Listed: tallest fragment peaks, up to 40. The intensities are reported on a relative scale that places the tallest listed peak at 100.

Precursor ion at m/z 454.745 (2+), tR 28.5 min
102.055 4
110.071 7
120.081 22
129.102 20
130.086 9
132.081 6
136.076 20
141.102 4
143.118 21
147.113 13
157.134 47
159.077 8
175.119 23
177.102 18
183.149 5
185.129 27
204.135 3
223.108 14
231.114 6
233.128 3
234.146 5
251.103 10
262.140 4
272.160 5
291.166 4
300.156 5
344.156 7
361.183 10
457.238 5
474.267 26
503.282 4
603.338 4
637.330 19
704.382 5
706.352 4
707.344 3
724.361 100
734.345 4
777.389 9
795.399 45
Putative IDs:
- LASYLE[Carbamidomethyl]R: fairly high
Mods: carbamidomethylation on E6
Explained intensity: 69%
Cleavages seen: 6 of 6
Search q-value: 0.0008
Measured neutral mass: 907.475 Da
Residues the ladder does not order: none
Marked peaks:
102.055 4 unassigned
110.071 7 unassigned
120.081 22 unassigned
129.102 20 unassigned
130.086 9 unassigned
132.081 6 unassigned
136.076 20 imm(Y)
141.102 4 unassigned
143.118 21 unassigned
147.113 13 unassigned
157.134 47 a2+
159.077 8 AS internal
175.119 23 y1+
177.102 18 unassigned
183.149 5 unassigned
185.129 27 b2+
204.135 3 unassigned
223.108 14 SY-CO internal
231.114 6 unassigned
233.128 3 unassigned
234.146 5 unassigned
251.103 10 SY internal
262.140 4 unassigned
272.160 5 b3+
291.166 4 unassigned
300.156 5 LE[Carbamidomethyl] internal
344.156 7 y2-NH3+
361.183 10 y2+
457.238 5 y3-NH3+
474.267 26 y3+
503.282 4 unassigned
603.338 4 unassigned
637.330 19 y4+
704.382 5 unassigned
706.352 4 y5-H2O+
707.344 3 unassigned
724.361 100 y5+
734.345 4 unassigned
777.389 9 y6-H2O+
795.399 45 y6+

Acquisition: Source species: Equus caballus. Experimental condition: material: embryo (conceptus). Protease for the digest: trypsin. The spectra come from Q Exactive HF, and fragmentation was by HCD.